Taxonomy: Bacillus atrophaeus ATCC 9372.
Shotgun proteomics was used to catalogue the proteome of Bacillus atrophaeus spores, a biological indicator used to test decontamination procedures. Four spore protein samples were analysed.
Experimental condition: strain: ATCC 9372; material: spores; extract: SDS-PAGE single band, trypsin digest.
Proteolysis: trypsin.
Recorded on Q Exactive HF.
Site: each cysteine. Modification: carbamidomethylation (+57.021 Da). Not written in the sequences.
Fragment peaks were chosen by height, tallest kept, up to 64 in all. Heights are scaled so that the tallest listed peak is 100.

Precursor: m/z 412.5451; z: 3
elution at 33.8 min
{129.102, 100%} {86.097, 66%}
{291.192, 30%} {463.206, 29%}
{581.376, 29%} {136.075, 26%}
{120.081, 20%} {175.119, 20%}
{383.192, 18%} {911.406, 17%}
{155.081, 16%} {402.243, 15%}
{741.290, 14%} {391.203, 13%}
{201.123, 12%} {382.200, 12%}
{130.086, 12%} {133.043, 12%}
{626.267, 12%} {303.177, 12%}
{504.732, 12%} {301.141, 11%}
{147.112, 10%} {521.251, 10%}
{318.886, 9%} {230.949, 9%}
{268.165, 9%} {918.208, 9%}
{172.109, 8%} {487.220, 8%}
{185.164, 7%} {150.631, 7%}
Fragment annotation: 86.10: imm(L/I), 133.04: imm(C(cam)), 136.08: imm(Y), 175.12: y1, 268.17: internal PGL, 303.18: y2, 383.19: internal PGLD, 463.21: y3, 504.73: y8++, 626.27: y4, 741.29: y5, 911.41: y7
Peptide: VKPGLDYCQR
Match confidence: 99%
Modified residues: only the fixed ones
Monoisotopic mass: 1234.6128 Da
Error: +0.5 ppm
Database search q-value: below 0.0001
Organism: Bacillus atrophaeus
Stretches of unproven order: V1-K2, G4-L5